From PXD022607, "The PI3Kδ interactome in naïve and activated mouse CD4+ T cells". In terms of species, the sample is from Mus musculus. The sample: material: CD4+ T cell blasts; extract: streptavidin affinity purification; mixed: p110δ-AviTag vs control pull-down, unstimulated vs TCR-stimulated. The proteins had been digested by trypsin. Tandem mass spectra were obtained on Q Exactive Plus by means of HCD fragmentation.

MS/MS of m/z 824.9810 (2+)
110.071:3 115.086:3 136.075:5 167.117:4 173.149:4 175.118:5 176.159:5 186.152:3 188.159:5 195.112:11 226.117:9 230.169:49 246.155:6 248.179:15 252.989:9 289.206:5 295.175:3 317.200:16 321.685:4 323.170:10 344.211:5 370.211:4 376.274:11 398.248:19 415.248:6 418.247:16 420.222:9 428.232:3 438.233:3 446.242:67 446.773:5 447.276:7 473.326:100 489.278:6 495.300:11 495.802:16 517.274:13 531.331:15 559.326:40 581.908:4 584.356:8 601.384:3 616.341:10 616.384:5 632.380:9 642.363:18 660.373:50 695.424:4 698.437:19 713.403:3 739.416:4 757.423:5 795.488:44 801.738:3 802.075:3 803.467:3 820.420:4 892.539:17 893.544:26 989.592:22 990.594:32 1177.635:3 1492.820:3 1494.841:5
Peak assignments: 473.326: y2 | 446.242: b2 | 660.373: b4 | 230.169: cleaved tag | 795.488: y5 | 559.326: b3 | 989.592: y7 | 398.248: y5++ | 698.437: y4 | 642.363: b4-H2O | 892.539: y6 | 418.247: a2 | 317.200: b1 | 531.331: a3 | 517.274: int. PPPPQ | 376.274: y1 | 195.112: int. PP | 495.300: y7++ | 323.170: int. PPQ | 420.222: int. PPPQ | 632.380: a4 | 226.117: int. PQ | 584.356: y3-NH3 | 446.773: y6++ | 289.206: a1 | 757.423: b5 | 739.416: b5-H2O | 167.117: int. PP-CO | 428.232: b2-H2O | 601.384: y3
Proposed peptide: (tmt)-SEITPPPPQPK(tmt) (prob. 99%)
Mods: a TMT 6/10/11-plex tag on the N-terminus and a TMT 6/10/11-plex tag on K11 | Molecular formula: C70[13C]8H127N15[15N]2O21 | Share of listed intensity explained: 73% | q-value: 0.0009 | From protein: Lipoamide acyltransferase component of branched-chain alpha-keto acid dehydrogenase complex, mitochondrial (Dbt, P53395) | Position in protein: 223-233 | Taxon: Mus musculus